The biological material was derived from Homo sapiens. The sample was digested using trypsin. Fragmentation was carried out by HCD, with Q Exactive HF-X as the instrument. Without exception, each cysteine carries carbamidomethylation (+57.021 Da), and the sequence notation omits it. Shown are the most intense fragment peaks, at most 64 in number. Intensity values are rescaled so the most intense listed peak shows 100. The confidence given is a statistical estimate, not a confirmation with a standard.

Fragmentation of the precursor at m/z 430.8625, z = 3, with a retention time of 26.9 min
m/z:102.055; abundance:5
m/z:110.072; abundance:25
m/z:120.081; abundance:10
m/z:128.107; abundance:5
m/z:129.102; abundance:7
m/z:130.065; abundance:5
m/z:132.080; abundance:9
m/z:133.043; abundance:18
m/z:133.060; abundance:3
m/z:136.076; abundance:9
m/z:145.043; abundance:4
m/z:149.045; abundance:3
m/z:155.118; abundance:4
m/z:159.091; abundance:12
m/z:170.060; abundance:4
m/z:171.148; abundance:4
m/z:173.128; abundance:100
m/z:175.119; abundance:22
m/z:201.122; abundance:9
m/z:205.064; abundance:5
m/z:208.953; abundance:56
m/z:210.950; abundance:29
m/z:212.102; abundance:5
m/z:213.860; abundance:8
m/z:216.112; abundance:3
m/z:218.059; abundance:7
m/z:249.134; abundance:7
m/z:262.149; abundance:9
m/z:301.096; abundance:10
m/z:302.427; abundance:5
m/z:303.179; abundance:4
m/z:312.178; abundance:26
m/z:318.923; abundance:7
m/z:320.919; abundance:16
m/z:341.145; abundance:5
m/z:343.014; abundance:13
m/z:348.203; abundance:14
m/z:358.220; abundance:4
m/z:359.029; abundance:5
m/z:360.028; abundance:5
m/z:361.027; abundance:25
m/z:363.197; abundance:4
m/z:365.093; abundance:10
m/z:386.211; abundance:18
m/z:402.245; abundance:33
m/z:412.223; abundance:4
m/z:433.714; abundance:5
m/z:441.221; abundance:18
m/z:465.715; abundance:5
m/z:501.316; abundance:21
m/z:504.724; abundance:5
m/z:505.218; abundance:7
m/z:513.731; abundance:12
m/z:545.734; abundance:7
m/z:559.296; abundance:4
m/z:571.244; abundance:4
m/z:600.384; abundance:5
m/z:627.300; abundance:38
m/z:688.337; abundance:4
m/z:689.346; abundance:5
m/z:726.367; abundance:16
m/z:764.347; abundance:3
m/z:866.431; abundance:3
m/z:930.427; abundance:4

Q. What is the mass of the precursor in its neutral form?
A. It is 1289.566 Da, since (m/z − 1.00728) × 3 gives that value.

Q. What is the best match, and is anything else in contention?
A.
- SLCGM(ox)VWEHR (confidence 0.99)

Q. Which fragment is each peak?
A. [(173.128, "a2"), (627.300, "y4"), (312.178, "y2"), (110.072, "imm(H)"), (175.119, "y1"), (441.221, "y3"), (133.043, "imm(C(cam))"), (726.367, "y5"), (513.731, "y8-CH4SO^2"), (159.091, "imm(W)"), (365.093, "internal CGM(ox)"), (201.122, "b2"), (545.734, "y8^2"), (102.055, "imm(E)"), (465.715, "y7^2"), (433.714, "y7-CH4SO^2"), (930.427, "y7"), (866.431, "y7-CH4SO")]

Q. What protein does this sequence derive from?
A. Complement factor B (CFB, P00751), residues 476 to 485.